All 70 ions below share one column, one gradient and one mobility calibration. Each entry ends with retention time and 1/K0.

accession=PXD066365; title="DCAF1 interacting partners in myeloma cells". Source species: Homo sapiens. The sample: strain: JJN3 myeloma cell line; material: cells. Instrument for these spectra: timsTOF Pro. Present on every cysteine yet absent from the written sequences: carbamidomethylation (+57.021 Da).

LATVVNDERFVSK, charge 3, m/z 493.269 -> 1/K0 0.760, RT 54.1 min
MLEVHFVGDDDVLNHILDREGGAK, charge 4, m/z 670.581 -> 1/K0 0.879, RT 95.9 min
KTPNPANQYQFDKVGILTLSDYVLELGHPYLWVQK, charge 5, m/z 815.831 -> 1/K0 1.039, RT 112.5 min
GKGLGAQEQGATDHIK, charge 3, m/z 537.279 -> 1/K0 0.819, RT 32.4 min
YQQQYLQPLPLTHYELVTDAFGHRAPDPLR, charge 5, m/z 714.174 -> 1/K0 0.940, RT 97.3 min
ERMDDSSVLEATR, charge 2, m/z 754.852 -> 1/K0 0.965, RT 49.5 min
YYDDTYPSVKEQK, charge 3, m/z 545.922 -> 1/K0 0.823, RT 44.0 min
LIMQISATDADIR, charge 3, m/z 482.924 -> 1/K0 0.764, RT 47.2 min
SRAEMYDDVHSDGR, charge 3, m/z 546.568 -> 1/K0 0.801, RT 32.6 min
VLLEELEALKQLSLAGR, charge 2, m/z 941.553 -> 1/K0 1.218, RT 104.7 min
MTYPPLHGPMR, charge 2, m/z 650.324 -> 1/K0 0.909, RT 55.3 min
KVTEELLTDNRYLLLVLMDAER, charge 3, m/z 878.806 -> 1/K0 1.002, RT 107.4 min
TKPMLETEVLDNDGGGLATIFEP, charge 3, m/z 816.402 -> 1/K0 0.922, RT 107.3 min
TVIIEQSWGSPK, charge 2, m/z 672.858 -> 1/K0 0.950, RT 66.5 min
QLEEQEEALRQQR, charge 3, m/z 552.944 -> 1/K0 0.805, RT 41.8 min
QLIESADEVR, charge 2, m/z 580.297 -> 1/K0 0.883, RT 49.2 min
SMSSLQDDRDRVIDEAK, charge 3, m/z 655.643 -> 1/K0 0.877, RT 55.7 min
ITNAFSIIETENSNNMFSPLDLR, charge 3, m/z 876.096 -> 1/K0 0.967, RT 109.5 min
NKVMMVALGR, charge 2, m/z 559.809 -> 1/K0 0.869, RT 50.2 min
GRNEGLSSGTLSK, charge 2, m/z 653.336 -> 1/K0 0.908, RT 31.6 min
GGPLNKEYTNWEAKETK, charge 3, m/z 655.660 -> 1/K0 0.890, RT 49.6 min
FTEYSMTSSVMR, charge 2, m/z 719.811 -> 1/K0 0.956, RT 68.5 min
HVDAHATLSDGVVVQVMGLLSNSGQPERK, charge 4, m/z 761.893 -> 1/K0 1.057, RT 128.4 min
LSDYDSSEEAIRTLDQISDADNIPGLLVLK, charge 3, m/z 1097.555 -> 1/K0 1.088, RT 111.5 min
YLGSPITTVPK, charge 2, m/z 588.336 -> 1/K0 0.898, RT 63.3 min
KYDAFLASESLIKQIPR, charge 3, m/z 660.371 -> 1/K0 0.943, RT 90.0 min
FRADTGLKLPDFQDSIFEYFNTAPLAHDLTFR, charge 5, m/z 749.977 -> 1/K0 0.998, RT 112.8 min
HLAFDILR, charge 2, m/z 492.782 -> 1/K0 0.835, RT 62.2 min
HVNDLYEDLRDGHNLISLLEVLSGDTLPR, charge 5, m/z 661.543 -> 1/K0 0.930, RT 114.6 min
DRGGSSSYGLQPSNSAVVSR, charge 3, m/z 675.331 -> 1/K0 0.837, RT 50.0 min
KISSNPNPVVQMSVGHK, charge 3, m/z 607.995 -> 1/K0 0.883, RT 45.2 min
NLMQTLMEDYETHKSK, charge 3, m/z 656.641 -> 1/K0 0.874, RT 87.5 min
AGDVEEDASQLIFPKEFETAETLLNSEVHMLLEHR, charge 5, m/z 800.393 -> 1/K0 0.969, RT 118.4 min
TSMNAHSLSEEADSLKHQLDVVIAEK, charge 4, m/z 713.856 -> 1/K0 0.926, RT 95.8 min
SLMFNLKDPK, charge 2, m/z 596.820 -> 1/K0 0.933, RT 62.0 min
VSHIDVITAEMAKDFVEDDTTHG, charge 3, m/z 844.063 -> 1/K0 0.956, RT 93.2 min
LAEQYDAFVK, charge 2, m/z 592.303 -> 1/K0 0.879, RT 63.7 min
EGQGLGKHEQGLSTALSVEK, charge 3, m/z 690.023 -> 1/K0 0.865, RT 51.6 min
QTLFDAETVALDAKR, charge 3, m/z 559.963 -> 1/K0 0.849, RT 78.3 min
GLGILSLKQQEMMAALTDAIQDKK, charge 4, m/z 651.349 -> 1/K0 0.886, RT 101.8 min
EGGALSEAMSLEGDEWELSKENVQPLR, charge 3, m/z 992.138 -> 1/K0 1.001, RT 99.8 min
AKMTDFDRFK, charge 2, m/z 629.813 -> 1/K0 0.923, RT 45.3 min
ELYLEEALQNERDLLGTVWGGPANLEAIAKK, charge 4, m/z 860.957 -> 1/K0 0.963, RT 113.5 min
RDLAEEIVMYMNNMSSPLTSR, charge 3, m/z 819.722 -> 1/K0 0.932, RT 110.9 min
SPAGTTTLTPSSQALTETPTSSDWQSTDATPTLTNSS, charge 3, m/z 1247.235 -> 1/K0 1.124, RT 93.5 min
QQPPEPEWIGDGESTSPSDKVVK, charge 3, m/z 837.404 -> 1/K0 1.006, RT 68.0 min
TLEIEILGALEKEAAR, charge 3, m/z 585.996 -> 1/K0 0.881, RT 102.5 min
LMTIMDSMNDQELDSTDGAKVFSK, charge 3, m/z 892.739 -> 1/K0 1.057, RT 92.6 min
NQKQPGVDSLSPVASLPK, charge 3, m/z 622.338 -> 1/K0 0.850, RT 66.8 min
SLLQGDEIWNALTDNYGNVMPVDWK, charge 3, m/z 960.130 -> 1/K0 1.010, RT 114.6 min
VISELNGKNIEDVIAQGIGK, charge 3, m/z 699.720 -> 1/K0 0.944, RT 94.4 min
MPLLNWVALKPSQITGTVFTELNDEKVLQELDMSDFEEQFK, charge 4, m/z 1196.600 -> 1/K0 1.024, RT 117.9 min
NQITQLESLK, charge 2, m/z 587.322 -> 1/K0 0.877, RT 65.2 min
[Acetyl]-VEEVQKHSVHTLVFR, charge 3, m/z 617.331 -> 1/K0 0.842, RT 67.5 min
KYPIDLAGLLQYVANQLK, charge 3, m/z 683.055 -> 1/K0 0.994, RT 116.7 min
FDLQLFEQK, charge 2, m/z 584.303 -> 1/K0 0.887, RT 90.1 min
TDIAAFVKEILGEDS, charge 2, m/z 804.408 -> 1/K0 1.045, RT 115.4 min
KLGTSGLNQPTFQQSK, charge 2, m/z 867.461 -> 1/K0 1.053, RT 47.6 min
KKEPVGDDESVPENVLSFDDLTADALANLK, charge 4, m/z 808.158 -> 1/K0 0.964, RT 107.1 min
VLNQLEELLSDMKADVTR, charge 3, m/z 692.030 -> 1/K0 0.935, RT 108.3 min
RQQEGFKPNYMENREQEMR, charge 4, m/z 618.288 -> 1/K0 0.864, RT 43.2 min
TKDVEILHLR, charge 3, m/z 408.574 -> 1/K0 0.743, RT 48.0 min
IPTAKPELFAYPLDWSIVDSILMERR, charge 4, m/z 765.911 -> 1/K0 1.008, RT 112.6 min
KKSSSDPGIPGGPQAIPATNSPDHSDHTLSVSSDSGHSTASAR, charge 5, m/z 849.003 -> 1/K0 1.040, RT 53.0 min
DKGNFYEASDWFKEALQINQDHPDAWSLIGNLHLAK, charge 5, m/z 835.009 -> 1/K0 1.023, RT 110.2 min
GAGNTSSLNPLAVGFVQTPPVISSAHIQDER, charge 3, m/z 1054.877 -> 1/K0 1.047, RT 97.5 min
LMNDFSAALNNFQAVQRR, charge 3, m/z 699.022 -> 1/K0 0.931, RT 90.9 min
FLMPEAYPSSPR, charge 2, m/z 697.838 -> 1/K0 0.956, RT 74.0 min
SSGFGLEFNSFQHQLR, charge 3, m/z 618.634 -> 1/K0 0.859, RT 85.3 min
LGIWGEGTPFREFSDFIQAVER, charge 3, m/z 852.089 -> 1/K0 0.934, RT 115.6 min